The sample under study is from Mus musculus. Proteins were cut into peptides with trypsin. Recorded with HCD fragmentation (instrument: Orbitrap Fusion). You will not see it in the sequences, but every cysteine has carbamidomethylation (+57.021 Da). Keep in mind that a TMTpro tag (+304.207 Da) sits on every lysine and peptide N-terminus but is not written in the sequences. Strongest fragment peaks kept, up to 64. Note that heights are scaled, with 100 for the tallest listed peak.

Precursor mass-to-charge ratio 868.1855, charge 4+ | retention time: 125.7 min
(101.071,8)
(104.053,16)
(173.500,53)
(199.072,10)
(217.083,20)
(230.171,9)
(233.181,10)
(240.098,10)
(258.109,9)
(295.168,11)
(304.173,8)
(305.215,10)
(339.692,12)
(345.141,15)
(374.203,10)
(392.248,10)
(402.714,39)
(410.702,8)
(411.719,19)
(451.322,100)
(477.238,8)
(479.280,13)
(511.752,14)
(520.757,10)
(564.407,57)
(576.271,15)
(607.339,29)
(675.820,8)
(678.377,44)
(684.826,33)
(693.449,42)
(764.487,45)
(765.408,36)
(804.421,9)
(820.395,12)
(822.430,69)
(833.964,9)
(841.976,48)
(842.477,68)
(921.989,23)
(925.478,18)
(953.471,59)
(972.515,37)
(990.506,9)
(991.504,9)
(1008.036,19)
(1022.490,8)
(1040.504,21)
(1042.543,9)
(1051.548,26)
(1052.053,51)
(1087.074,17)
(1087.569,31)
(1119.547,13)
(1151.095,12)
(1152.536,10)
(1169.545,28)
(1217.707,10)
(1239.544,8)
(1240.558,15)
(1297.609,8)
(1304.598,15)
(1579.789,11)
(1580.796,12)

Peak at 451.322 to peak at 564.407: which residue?
The spacing of 113.085 matches leucine or isoleucine (L/I), whose residue mass is 113.084.

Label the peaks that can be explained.
y1 +K: 451.322
y2 +L: 564.407
y3 +E: 693.449
y4 +A: 764.487
y8: 1217.707
y12 2+: 841.976
y13 2+ +C: 921.989
y14 2+ +T: 972.515
y15 2+ +A: 1008.036
y16 2+ +S: 1051.548
y17 2+ +A: 1087.074
y18 2+ +Q: 1151.095
b1 +S: 392.248
b2 +S: 479.280
b3 +Q: 607.339
b4 +A: 678.377
b5 +S: 765.408
b6 +G: 822.430
b7 +M: 953.471
b8 +S: 1040.504
b9 +E: 1169.545
b10 +Q: 1297.609
y16-H2O 2+: 1042.543
b6-H2O: 804.421
b8-H2O: 1022.490
a7: 925.478
internal SE-H2O: 199.072
internal SE: 217.083
internal EQ-H2O: 240.098
internal EQ: 258.109
internal SEQ: 345.141
Q immonium: 101.071
M immonium: 104.053
whole tag: 305.215
y12 2+ isotope: 842.477
y16 2+ isotope: 1052.053
y17 2+ isotope: 1087.569

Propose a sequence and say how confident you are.
SSQASGMSEQASATCPPRDPEQVAELK
Reliability: 99%